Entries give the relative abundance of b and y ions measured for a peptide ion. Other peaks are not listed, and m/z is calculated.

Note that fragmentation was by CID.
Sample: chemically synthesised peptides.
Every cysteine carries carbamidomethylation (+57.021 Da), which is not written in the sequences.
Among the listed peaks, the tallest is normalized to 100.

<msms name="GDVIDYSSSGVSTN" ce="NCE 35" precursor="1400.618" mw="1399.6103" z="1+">
<peak_list>
  <Peak mass_to_charge="564.262" relInt="3" annotation="y6"/>
  <Peak mass_to_charge="651.294" relInt="6" annotation="y7"/>
  <Peak mass_to_charge="663.298" relInt="3" annotation="b6"/>
  <Peak mass_to_charge="738.326" relInt="13" annotation="y8"/>
  <Peak mass_to_charge="750.330" relInt="5" annotation="b7"/>
  <Peak mass_to_charge="837.362" relInt="6" annotation="b8"/>
  <Peak mass_to_charge="901.390" relInt="12" annotation="y9"/>
  <Peak mass_to_charge="924.395" relInt="13" annotation="b9"/>
  <Peak mass_to_charge="981.416" relInt="17" annotation="b10"/>
  <Peak mass_to_charge="1016.417" relInt="10" annotation="y10"/>
  <Peak mass_to_charge="1080.484" relInt="100" annotation="b11"/>
  <Peak mass_to_charge="1129.501" relInt="4" annotation="y11"/>
  <Peak mass_to_charge="1167.516" relInt="25" annotation="b12"/>
  <Peak mass_to_charge="1228.569" relInt="3" annotation="y12"/>
  <Peak mass_to_charge="1268.564" relInt="24" annotation="b13"/>
  <Peak mass_to_charge="1343.596" relInt="2" annotation="y13"/>
</peak_list>
</msms>

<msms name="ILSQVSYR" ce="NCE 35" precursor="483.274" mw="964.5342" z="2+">
<peak_list>
  <Peak mass_to_charge="175.119" relInt="1" annotation="y1"/>
  <Peak mass_to_charge="227.175" relInt="24" annotation="b2"/>
  <Peak mass_to_charge="314.207" relInt="4" annotation="b3"/>
  <Peak mass_to_charge="338.182" relInt="5" annotation="y2"/>
  <Peak mass_to_charge="370.190" relInt="6" annotation="y6^2"/>
  <Peak mass_to_charge="425.214" relInt="17" annotation="y3"/>
  <Peak mass_to_charge="426.732" relInt="3" annotation="y7^2"/>
  <Peak mass_to_charge="442.266" relInt="4" annotation="b4"/>
  <Peak mass_to_charge="524.283" relInt="14" annotation="y4"/>
  <Peak mass_to_charge="541.334" relInt="7" annotation="b5"/>
  <Peak mass_to_charge="628.366" relInt="2" annotation="b6"/>
  <Peak mass_to_charge="652.341" relInt="7" annotation="y5"/>
  <Peak mass_to_charge="739.373" relInt="100" annotation="y6"/>
  <Peak mass_to_charge="791.430" relInt="1" annotation="b7"/>
  <Peak mass_to_charge="852.457" relInt="5" annotation="y7"/>
</peak_list>
</msms>

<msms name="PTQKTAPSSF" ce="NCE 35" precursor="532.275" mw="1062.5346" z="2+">
<peak_list>
  <Peak mass_to_charge="166.086" relInt="13" annotation="y1"/>
  <Peak mass_to_charge="199.108" relInt="15" annotation="b2"/>
  <Peak mass_to_charge="253.118" relInt="21" annotation="y2"/>
  <Peak mass_to_charge="278.658" relInt="17" annotation="b5^2"/>
  <Peak mass_to_charge="314.177" relInt="2" annotation="b6^2"/>
  <Peak mass_to_charge="327.166" relInt="11" annotation="b3"/>
  <Peak mass_to_charge="340.150" relInt="4" annotation="y3"/>
  <Peak mass_to_charge="406.219" relInt="6" annotation="b8^2"/>
  <Peak mass_to_charge="433.224" relInt="2" annotation="y8^2"/>
  <Peak mass_to_charge="437.203" relInt="100" annotation="y4"/>
  <Peak mass_to_charge="449.735" relInt="36" annotation="b9^2"/>
  <Peak mass_to_charge="455.261" relInt="23" annotation="b4"/>
  <Peak mass_to_charge="483.748" relInt="6" annotation="y9^2"/>
  <Peak mass_to_charge="508.240" relInt="26" annotation="y5"/>
  <Peak mass_to_charge="556.309" relInt="15" annotation="b5"/>
  <Peak mass_to_charge="609.288" relInt="21" annotation="y6"/>
  <Peak mass_to_charge="627.346" relInt="74" annotation="b6"/>
  <Peak mass_to_charge="724.399" relInt="11" annotation="b7"/>
  <Peak mass_to_charge="737.383" relInt="21" annotation="y7"/>
  <Peak mass_to_charge="811.431" relInt="23" annotation="b8"/>
  <Peak mass_to_charge="865.441" relInt="40" annotation="y8"/>
  <Peak mass_to_charge="898.463" relInt="19" annotation="b9"/>
  <Peak mass_to_charge="966.489" relInt="17" annotation="y9"/>
</peak_list>
</msms>

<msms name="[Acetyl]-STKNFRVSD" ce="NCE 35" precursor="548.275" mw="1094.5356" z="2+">
<peak_list>
  <Peak mass_to_charge="221.077" relInt="5" annotation="y2"/>
  <Peak mass_to_charge="231.098" relInt="2" annotation="b2"/>
  <Peak mass_to_charge="320.145" relInt="1" annotation="y3"/>
  <Peak mass_to_charge="359.193" relInt="2" annotation="b3"/>
  <Peak mass_to_charge="388.706" relInt="14" annotation="b6^2"/>
  <Peak mass_to_charge="433.230" relInt="17" annotation="y7^2"/>
  <Peak mass_to_charge="438.240" relInt="8" annotation="b7^2"/>
  <Peak mass_to_charge="473.235" relInt="9" annotation="b4"/>
  <Peak mass_to_charge="476.246" relInt="14" annotation="y4"/>
  <Peak mass_to_charge="481.756" relInt="16" annotation="b8^2"/>
  <Peak mass_to_charge="483.754" relInt="34" annotation="y8^2"/>
  <Peak mass_to_charge="620.304" relInt="2" annotation="b5"/>
  <Peak mass_to_charge="623.315" relInt="32" annotation="y5"/>
  <Peak mass_to_charge="737.358" relInt="100" annotation="y6"/>
  <Peak mass_to_charge="776.405" relInt="7" annotation="b6"/>
  <Peak mass_to_charge="865.453" relInt="6" annotation="y7"/>
  <Peak mass_to_charge="875.473" relInt="3" annotation="b7"/>
  <Peak mass_to_charge="966.500" relInt="2" annotation="y8"/>
</peak_list>
</msms>

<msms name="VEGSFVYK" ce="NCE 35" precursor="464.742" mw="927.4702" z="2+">
<peak_list>
  <Peak mass_to_charge="229.118" relInt="35" annotation="b2"/>
  <Peak mass_to_charge="310.176" relInt="4" annotation="y2"/>
  <Peak mass_to_charge="409.245" relInt="1" annotation="y3"/>
  <Peak mass_to_charge="556.313" relInt="2" annotation="y4"/>
  <Peak mass_to_charge="643.345" relInt="2" annotation="y5"/>
  <Peak mass_to_charge="700.366" relInt="100" annotation="y6"/>
  <Peak mass_to_charge="782.372" relInt="1" annotation="b7"/>
  <Peak mass_to_charge="829.409" relInt="13" annotation="y7"/>
</peak_list>
</msms>

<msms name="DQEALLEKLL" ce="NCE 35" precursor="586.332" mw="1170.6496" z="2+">
<peak_list>
  <Peak mass_to_charge="244.093" relInt="8" annotation="b2"/>
  <Peak mass_to_charge="245.186" relInt="42" annotation="y2"/>
  <Peak mass_to_charge="373.281" relInt="33" annotation="y3"/>
  <Peak mass_to_charge="444.173" relInt="17" annotation="b4"/>
  <Peak mass_to_charge="464.789" relInt="50" annotation="y8^2"/>
  <Peak mass_to_charge="502.324" relInt="25" annotation="y4"/>
  <Peak mass_to_charge="520.785" relInt="100" annotation="b9^2"/>
  <Peak mass_to_charge="557.257" relInt="42" annotation="b5"/>
  <Peak mass_to_charge="615.408" relInt="33" annotation="y5"/>
  <Peak mass_to_charge="670.341" relInt="33" annotation="b6"/>
  <Peak mass_to_charge="728.492" relInt="25" annotation="y6"/>
  <Peak mass_to_charge="799.529" relInt="67" annotation="y7"/>
  <Peak mass_to_charge="927.478" relInt="75" annotation="b8"/>
  <Peak mass_to_charge="928.571" relInt="50" annotation="y8"/>
  <Peak mass_to_charge="1040.562" relInt="58" annotation="b9"/>
</peak_list>
</msms>

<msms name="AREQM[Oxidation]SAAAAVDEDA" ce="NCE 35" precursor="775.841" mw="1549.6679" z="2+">
<peak_list>
  <Peak mass_to_charge="334.124" relInt="5" annotation="y3"/>
  <Peak mass_to_charge="357.188" relInt="3" annotation="b3"/>
  <Peak mass_to_charge="395.679" relInt="2" annotation="b7^2"/>
  <Peak mass_to_charge="431.198" relInt="5" annotation="b8^2"/>
  <Peak mass_to_charge="449.151" relInt="30" annotation="y4"/>
  <Peak mass_to_charge="466.716" relInt="5" annotation="b9^2"/>
  <Peak mass_to_charge="485.247" relInt="2" annotation="b4"/>
  <Peak mass_to_charge="502.235" relInt="19" annotation="b10^2"/>
  <Peak mass_to_charge="548.220" relInt="24" annotation="y5"/>
  <Peak mass_to_charge="551.769" relInt="21" annotation="b11^2"/>
  <Peak mass_to_charge="609.283" relInt="3" annotation="b12^2"/>
  <Peak mass_to_charge="619.257" relInt="33" annotation="y6"/>
  <Peak mass_to_charge="632.282" relInt="9" annotation="b5"/>
  <Peak mass_to_charge="673.804" relInt="23" annotation="b13^2"/>
  <Peak mass_to_charge="690.294" relInt="23" annotation="y7"/>
  <Peak mass_to_charge="719.314" relInt="7" annotation="b6"/>
  <Peak mass_to_charge="731.317" relInt="75" annotation="b14^2"/>
  <Peak mass_to_charge="740.323" relInt="11" annotation="y14^2"/>
  <Peak mass_to_charge="761.331" relInt="14" annotation="y8"/>
  <Peak mass_to_charge="790.351" relInt="23" annotation="b7"/>
  <Peak mass_to_charge="832.368" relInt="4" annotation="y9"/>
  <Peak mass_to_charge="861.388" relInt="38" annotation="b8"/>
  <Peak mass_to_charge="919.400" relInt="5" annotation="y10"/>
  <Peak mass_to_charge="932.425" relInt="62" annotation="b9"/>
  <Peak mass_to_charge="1003.463" relInt="57" annotation="b10"/>
  <Peak mass_to_charge="1066.436" relInt="5" annotation="y11"/>
  <Peak mass_to_charge="1102.531" relInt="100" annotation="b11"/>
  <Peak mass_to_charge="1217.558" relInt="10" annotation="b12"/>
  <Peak mass_to_charge="1323.537" relInt="2" annotation="y13"/>
  <Peak mass_to_charge="1346.600" relInt="1" annotation="b13"/>
</peak_list>
</msms>

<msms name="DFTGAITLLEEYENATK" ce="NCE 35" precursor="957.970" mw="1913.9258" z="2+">
<peak_list>
  <Peak mass_to_charge="319.198" relInt="7" annotation="y3"/>
  <Peak mass_to_charge="364.150" relInt="2" annotation="b3"/>
  <Peak mass_to_charge="421.172" relInt="1" annotation="b4"/>
  <Peak mass_to_charge="433.241" relInt="24" annotation="y4"/>
  <Peak mass_to_charge="492.209" relInt="17" annotation="b5"/>
  <Peak mass_to_charge="562.283" relInt="19" annotation="y5"/>
  <Peak mass_to_charge="605.293" relInt="23" annotation="b6"/>
  <Peak mass_to_charge="706.341" relInt="14" annotation="b7"/>
  <Peak mass_to_charge="725.346" relInt="42" annotation="y6"/>
  <Peak mass_to_charge="776.399" relInt="2" annotation="y14^2"/>
  <Peak mass_to_charge="819.425" relInt="34" annotation="b8"/>
  <Peak mass_to_charge="826.923" relInt="14" annotation="y15^2"/>
  <Peak mass_to_charge="854.389" relInt="47" annotation="y7"/>
  <Peak mass_to_charge="900.457" relInt="1" annotation="y16^2"/>
  <Peak mass_to_charge="932.509" relInt="55" annotation="b9"/>
  <Peak mass_to_charge="983.432" relInt="95" annotation="y8"/>
  <Peak mass_to_charge="1061.551" relInt="22" annotation="b10"/>
  <Peak mass_to_charge="1096.516" relInt="100" annotation="y9"/>
  <Peak mass_to_charge="1190.594" relInt="18" annotation="b11"/>
  <Peak mass_to_charge="1209.600" relInt="32" annotation="y10"/>
  <Peak mass_to_charge="1310.647" relInt="67" annotation="y11"/>
  <Peak mass_to_charge="1353.657" relInt="12" annotation="b12"/>
  <Peak mass_to_charge="1423.731" relInt="21" annotation="y12"/>
  <Peak mass_to_charge="1482.700" relInt="14" annotation="b13"/>
  <Peak mass_to_charge="1494.769" relInt="2" annotation="y13"/>
  <Peak mass_to_charge="1551.790" relInt="5" annotation="y14"/>
  <Peak mass_to_charge="1596.743" relInt="5" annotation="b14"/>
  <Peak mass_to_charge="1667.780" relInt="8" annotation="b15"/>
  <Peak mass_to_charge="1768.828" relInt="6" annotation="b16"/>
</peak_list>
</msms>

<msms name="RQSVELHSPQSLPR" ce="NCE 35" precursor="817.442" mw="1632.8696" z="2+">
<peak_list>
  <Peak mass_to_charge="272.172" relInt="13" annotation="y2"/>
  <Peak mass_to_charge="285.167" relInt="4" annotation="b2"/>
  <Peak mass_to_charge="372.199" relInt="2" annotation="b3"/>
  <Peak mass_to_charge="385.256" relInt="6" annotation="y3"/>
  <Peak mass_to_charge="392.719" relInt="1" annotation="y7^2"/>
  <Peak mass_to_charge="425.730" relInt="2" annotation="b7^2"/>
  <Peak mass_to_charge="461.249" relInt="2" annotation="y8^2"/>
  <Peak mass_to_charge="469.246" relInt="5" annotation="b8^2"/>
  <Peak mass_to_charge="471.267" relInt="13" annotation="b4"/>
  <Peak mass_to_charge="472.288" relInt="9" annotation="y4"/>
  <Peak mass_to_charge="517.791" relInt="2" annotation="y9^2"/>
  <Peak mass_to_charge="581.802" relInt="18" annotation="b10^2"/>
  <Peak mass_to_charge="600.346" relInt="67" annotation="y5"/>
  <Peak mass_to_charge="625.318" relInt="9" annotation="b11^2"/>
  <Peak mass_to_charge="631.846" relInt="3" annotation="y11^2"/>
  <Peak mass_to_charge="675.362" relInt="4" annotation="y12^2"/>
  <Peak mass_to_charge="681.860" relInt="5" annotation="b12^2"/>
  <Peak mass_to_charge="697.399" relInt="44" annotation="y6"/>
  <Peak mass_to_charge="713.394" relInt="19" annotation="b6"/>
  <Peak mass_to_charge="730.386" relInt="23" annotation="b13^2"/>
  <Peak mass_to_charge="739.392" relInt="5" annotation="y13^2"/>
  <Peak mass_to_charge="784.431" relInt="100" annotation="y7"/>
  <Peak mass_to_charge="850.453" relInt="28" annotation="b7"/>
  <Peak mass_to_charge="921.490" relInt="40" annotation="y8"/>
  <Peak mass_to_charge="937.485" relInt="41" annotation="b8"/>
  <Peak mass_to_charge="1034.574" relInt="80" annotation="y9"/>
  <Peak mass_to_charge="1162.596" relInt="7" annotation="b10"/>
  <Peak mass_to_charge="1163.617" relInt="19" annotation="y10"/>
  <Peak mass_to_charge="1249.628" relInt="5" annotation="b11"/>
  <Peak mass_to_charge="1262.685" relInt="12" annotation="y11"/>
  <Peak mass_to_charge="1349.717" relInt="25" annotation="y12"/>
  <Peak mass_to_charge="1362.712" relInt="33" annotation="b12"/>
  <Peak mass_to_charge="1459.765" relInt="13" annotation="b13"/>
  <Peak mass_to_charge="1477.776" relInt="33" annotation="y13"/>
</peak_list>
</msms>

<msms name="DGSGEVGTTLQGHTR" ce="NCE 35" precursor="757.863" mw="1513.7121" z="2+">
<peak_list>
  <Peak mass_to_charge="260.088" relInt="1" annotation="b3"/>
  <Peak mass_to_charge="276.167" relInt="7" annotation="y2"/>
  <Peak mass_to_charge="317.109" relInt="1" annotation="b4"/>
  <Peak mass_to_charge="413.226" relInt="7" annotation="y3"/>
  <Peak mass_to_charge="446.152" relInt="13" annotation="b5"/>
  <Peak mass_to_charge="457.246" relInt="3" annotation="y8^2"/>
  <Peak mass_to_charge="470.247" relInt="41" annotation="y4"/>
  <Peak mass_to_charge="485.757" relInt="3" annotation="y9^2"/>
  <Peak mass_to_charge="535.291" relInt="7" annotation="y10^2"/>
  <Peak mass_to_charge="545.220" relInt="13" annotation="b6"/>
  <Peak mass_to_charge="598.306" relInt="30" annotation="y5"/>
  <Peak mass_to_charge="599.812" relInt="13" annotation="y11^2"/>
  <Peak mass_to_charge="602.242" relInt="4" annotation="b7"/>
  <Peak mass_to_charge="620.284" relInt="3" annotation="b13^2"/>
  <Peak mass_to_charge="628.323" relInt="14" annotation="y12^2"/>
  <Peak mass_to_charge="670.807" relInt="1" annotation="b14^2"/>
  <Peak mass_to_charge="671.839" relInt="13" annotation="y13^2"/>
  <Peak mass_to_charge="700.350" relInt="70" annotation="y14^2"/>
  <Peak mass_to_charge="703.289" relInt="7" annotation="b8"/>
  <Peak mass_to_charge="711.390" relInt="24" annotation="y6"/>
  <Peak mass_to_charge="804.337" relInt="3" annotation="b9"/>
  <Peak mass_to_charge="812.437" relInt="31" annotation="y7"/>
  <Peak mass_to_charge="913.485" relInt="18" annotation="y8"/>
  <Peak mass_to_charge="917.421" relInt="6" annotation="b10"/>
  <Peak mass_to_charge="970.506" relInt="100" annotation="y9"/>
  <Peak mass_to_charge="1045.480" relInt="6" annotation="b11"/>
  <Peak mass_to_charge="1069.575" relInt="32" annotation="y10"/>
  <Peak mass_to_charge="1102.501" relInt="3" annotation="b12"/>
  <Peak mass_to_charge="1239.560" relInt="8" annotation="b13"/>
  <Peak mass_to_charge="1255.639" relInt="1" annotation="y12"/>
  <Peak mass_to_charge="1340.608" relInt="3" annotation="b14"/>
  <Peak mass_to_charge="1342.671" relInt="3" annotation="y13"/>
</peak_list>
</msms>

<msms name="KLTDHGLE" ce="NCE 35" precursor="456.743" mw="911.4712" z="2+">
<peak_list>
  <Peak mass_to_charge="148.060" relInt="19" annotation="y1"/>
  <Peak mass_to_charge="242.186" relInt="6" annotation="b2"/>
  <Peak mass_to_charge="261.145" relInt="13" annotation="y2"/>
  <Peak mass_to_charge="298.164" relInt="2" annotation="b5^2"/>
  <Peak mass_to_charge="318.166" relInt="23" annotation="y3"/>
  <Peak mass_to_charge="326.674" relInt="18" annotation="b6^2"/>
  <Peak mass_to_charge="343.234" relInt="4" annotation="b3"/>
  <Peak mass_to_charge="383.216" relInt="100" annotation="b7^2"/>
  <Peak mass_to_charge="392.695" relInt="4" annotation="y7^2"/>
  <Peak mass_to_charge="570.252" relInt="9" annotation="y5"/>
  <Peak mass_to_charge="595.320" relInt="29" annotation="b5"/>
  <Peak mass_to_charge="652.341" relInt="20" annotation="b6"/>
  <Peak mass_to_charge="671.299" relInt="41" annotation="y6"/>
  <Peak mass_to_charge="765.425" relInt="25" annotation="b7"/>
  <Peak mass_to_charge="784.384" relInt="47" annotation="y7"/>
</peak_list>
</msms>

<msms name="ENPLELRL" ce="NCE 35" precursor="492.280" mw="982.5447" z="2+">
<peak_list>
  <Peak mass_to_charge="244.093" relInt="16" annotation="b2"/>
  <Peak mass_to_charge="288.203" relInt="26" annotation="y2"/>
  <Peak mass_to_charge="322.211" relInt="1" annotation="y5^2"/>
  <Peak mass_to_charge="341.146" relInt="5" annotation="b3"/>
  <Peak mass_to_charge="370.737" relInt="96" annotation="y6^2"/>
  <Peak mass_to_charge="401.287" relInt="63" annotation="y3"/>
  <Peak mass_to_charge="426.732" relInt="100" annotation="b7^2"/>
  <Peak mass_to_charge="427.758" relInt="19" annotation="y7^2"/>
  <Peak mass_to_charge="454.230" relInt="9" annotation="b4"/>
  <Peak mass_to_charge="530.330" relInt="40" annotation="y4"/>
  <Peak mass_to_charge="583.272" relInt="4" annotation="b5"/>
  <Peak mass_to_charge="643.414" relInt="6" annotation="y5"/>
  <Peak mass_to_charge="696.356" relInt="18" annotation="b6"/>
  <Peak mass_to_charge="740.466" relInt="55" annotation="y6"/>
  <Peak mass_to_charge="852.457" relInt="13" annotation="b7"/>
</peak_list>
</msms>

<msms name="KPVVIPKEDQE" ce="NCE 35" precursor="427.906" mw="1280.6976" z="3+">
<peak_list>
  <Peak mass_to_charge="148.060" relInt="13" annotation="y1"/>
  <Peak mass_to_charge="226.155" relInt="11" annotation="b2"/>
  <Peak mass_to_charge="269.192" relInt="18" annotation="b5^2"/>
  <Peak mass_to_charge="276.119" relInt="1" annotation="y2"/>
  <Peak mass_to_charge="317.718" relInt="4" annotation="b6^2"/>
  <Peak mass_to_charge="325.223" relInt="21" annotation="b3"/>
  <Peak mass_to_charge="373.172" relInt="37" annotation="y6^2"/>
  <Peak mass_to_charge="381.765" relInt="3" annotation="b7^2"/>
  <Peak mass_to_charge="446.287" relInt="1" annotation="b8^2"/>
  <Peak mass_to_charge="503.800" relInt="11" annotation="b9^2"/>
  <Peak mass_to_charge="520.189" relInt="3" annotation="y4"/>
  <Peak mass_to_charge="537.376" relInt="51" annotation="b5"/>
  <Peak mass_to_charge="567.830" relInt="100" annotation="b10^2"/>
  <Peak mass_to_charge="577.309" relInt="4" annotation="y10^2"/>
  <Peak mass_to_charge="634.429" relInt="1" annotation="b6"/>
  <Peak mass_to_charge="648.284" relInt="1" annotation="y5"/>
  <Peak mass_to_charge="745.336" relInt="19" annotation="y6"/>
</peak_list>
</msms>

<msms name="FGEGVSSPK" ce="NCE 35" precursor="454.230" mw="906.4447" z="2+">
<peak_list>
  <Peak mass_to_charge="205.097" relInt="21" annotation="b2"/>
  <Peak mass_to_charge="244.166" relInt="10" annotation="y2"/>
  <Peak mass_to_charge="331.198" relInt="10" annotation="y3"/>
  <Peak mass_to_charge="334.140" relInt="12" annotation="b3"/>
  <Peak mass_to_charge="352.185" relInt="21" annotation="y7^2"/>
  <Peak mass_to_charge="391.161" relInt="4" annotation="b4"/>
  <Peak mass_to_charge="418.230" relInt="25" annotation="y4"/>
  <Peak mass_to_charge="490.230" relInt="8" annotation="b5"/>
  <Peak mass_to_charge="517.298" relInt="7" annotation="y5"/>
  <Peak mass_to_charge="574.320" relInt="31" annotation="y6"/>
  <Peak mass_to_charge="577.262" relInt="3" annotation="b6"/>
  <Peak mass_to_charge="664.294" relInt="1" annotation="b7"/>
  <Peak mass_to_charge="703.362" relInt="100" annotation="y7"/>
  <Peak mass_to_charge="760.384" relInt="19" annotation="y8"/>
  <Peak mass_to_charge="761.346" relInt="7" annotation="b8"/>
</peak_list>
</msms>